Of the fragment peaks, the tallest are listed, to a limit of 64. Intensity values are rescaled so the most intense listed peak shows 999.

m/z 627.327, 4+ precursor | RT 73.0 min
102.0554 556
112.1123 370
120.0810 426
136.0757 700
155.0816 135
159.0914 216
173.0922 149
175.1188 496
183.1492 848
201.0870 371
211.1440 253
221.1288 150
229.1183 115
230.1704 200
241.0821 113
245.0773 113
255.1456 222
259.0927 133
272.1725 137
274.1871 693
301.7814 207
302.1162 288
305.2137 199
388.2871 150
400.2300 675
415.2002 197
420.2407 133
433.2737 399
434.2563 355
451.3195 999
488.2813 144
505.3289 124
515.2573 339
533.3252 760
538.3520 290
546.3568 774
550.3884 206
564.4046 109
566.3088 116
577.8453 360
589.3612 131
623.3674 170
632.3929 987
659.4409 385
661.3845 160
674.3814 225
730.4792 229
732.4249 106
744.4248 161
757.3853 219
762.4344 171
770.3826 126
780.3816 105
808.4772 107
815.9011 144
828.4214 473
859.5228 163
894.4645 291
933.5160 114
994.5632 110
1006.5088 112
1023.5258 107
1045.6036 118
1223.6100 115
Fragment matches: [(175.1188, "y1 +R"), (272.1725, "y2 +P"), (400.2300, "y4 +GA"), (515.2573, "y5 +D"), (757.3853, "y7 +EI"), (828.4214, "y8 +A"), (434.2563, "b1 +[+304.2071]-E"), (533.3252, "b2 +V"), (632.3929, "b3 +V"), (255.1456, "y2-NH3"), (505.3289, "a2"), (302.1162, "int PGM[+15.9949]"), (415.2002, "int PGM[+15.9949]I"), (102.0554, "immonium E"), (305.2137, "intact tag")]
Leading candidate: [+304.2071]-EVVPGM[+15.9949]IVTGM[+15.9949]EVAEIDGAPR
Confidence in the match: secure, 98%
Other possibilities: none close
Calculated monoisotopic mass: 2505.2780 Da | Backbone bonds with an ion: 9 of 20 | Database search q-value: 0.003 | Protein match: Thiamine thiazole synthase, chloroplastic (THI1, Q38814) | Residues: 275-295 | Species: Arabidopsis thaliana | Measured neutral mass: 2505.279 Da
Probable co-eluting peptide: [+304.2071]-QLIAEEGYSVVDVR [z=3] - y2 274.1871, y4 488.2813, b2 546.3568, b3 659.4409, y6 674.3814, b4 730.4792, b5 859.5228, y8 894.4645

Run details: Organism: Arabidopsis thaliana. The sample: material: seedlings; medium: MS solid medium. Digest: trypsin. Measured on Q Exactive HF (HCD).